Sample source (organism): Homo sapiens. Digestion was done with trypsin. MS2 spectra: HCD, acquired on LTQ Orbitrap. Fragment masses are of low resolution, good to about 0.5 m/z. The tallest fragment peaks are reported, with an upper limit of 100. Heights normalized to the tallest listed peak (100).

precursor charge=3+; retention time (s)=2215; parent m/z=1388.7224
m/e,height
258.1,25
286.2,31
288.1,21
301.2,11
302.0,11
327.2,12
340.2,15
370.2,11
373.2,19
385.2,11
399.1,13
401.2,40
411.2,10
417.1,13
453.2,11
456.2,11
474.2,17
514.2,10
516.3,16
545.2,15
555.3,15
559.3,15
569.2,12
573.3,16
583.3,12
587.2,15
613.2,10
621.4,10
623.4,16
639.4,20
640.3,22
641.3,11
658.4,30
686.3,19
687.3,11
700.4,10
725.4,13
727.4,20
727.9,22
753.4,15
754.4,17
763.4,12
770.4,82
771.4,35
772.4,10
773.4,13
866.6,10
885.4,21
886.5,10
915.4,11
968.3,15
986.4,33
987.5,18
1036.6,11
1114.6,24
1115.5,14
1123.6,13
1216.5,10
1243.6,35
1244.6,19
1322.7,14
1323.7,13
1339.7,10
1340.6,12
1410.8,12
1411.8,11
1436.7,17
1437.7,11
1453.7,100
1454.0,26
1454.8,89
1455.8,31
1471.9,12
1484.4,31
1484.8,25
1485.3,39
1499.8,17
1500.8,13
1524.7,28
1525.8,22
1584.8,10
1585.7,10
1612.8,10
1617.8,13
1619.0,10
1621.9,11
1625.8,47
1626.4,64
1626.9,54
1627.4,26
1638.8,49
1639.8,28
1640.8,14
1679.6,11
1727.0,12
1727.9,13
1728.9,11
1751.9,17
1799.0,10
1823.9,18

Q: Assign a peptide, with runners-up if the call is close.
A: VWDDGIIDPADTRLVLGLSFSAALNAPIEKTDFGIFRM (0.99)

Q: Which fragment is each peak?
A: 258.1 -> a2, 286.2 -> b2, 373.2 -> a3, 401.2 -> b3, 453.2 -> y3, 516.3 -> b4, 545.2 -> a5, 573.3 -> b5, 623.4 -> y5, 686.3 -> b6, 687.3 -> b6 isotope, 727.4 -> y12^2+, 753.4 -> y6-NH3, 770.4 -> y6, 771.4 -> y6 isotope, 885.4 -> y7, 886.5 -> y7 isotope, 986.4 -> y8, 987.5 -> y8 isotope, 1114.6 -> y9, 1115.5 -> y9 isotope, 1243.6 -> y10, 1244.6 -> y10 isotope, 1339.7 -> y11-NH3, 1436.7 -> b13-H2O or y12-NH3, 1453.7 -> y12, 1484.4 -> y27^2+, 1524.7 -> y13, 1625.8 -> y30^2+, 1638.8 -> y14, 1639.8 -> y14 isotope, 1751.9 -> y15

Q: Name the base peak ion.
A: At m/z 1453.7 the ion is y12, which denotes the last 12 residues (PIEKTDFGIFRM), charge 1+.

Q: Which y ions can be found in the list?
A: y3, y5, y6, y7, y8, y9, y10, y12, y13, y14, y15, y27 and y30.

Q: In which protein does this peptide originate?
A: Methylcrotonoyl-CoA carboxylase beta chain, mitochondrial (MCCC2, Q9HCC0), residues 526 to 563.

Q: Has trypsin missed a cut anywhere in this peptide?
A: It contains 3, located after R13, K30 and R37.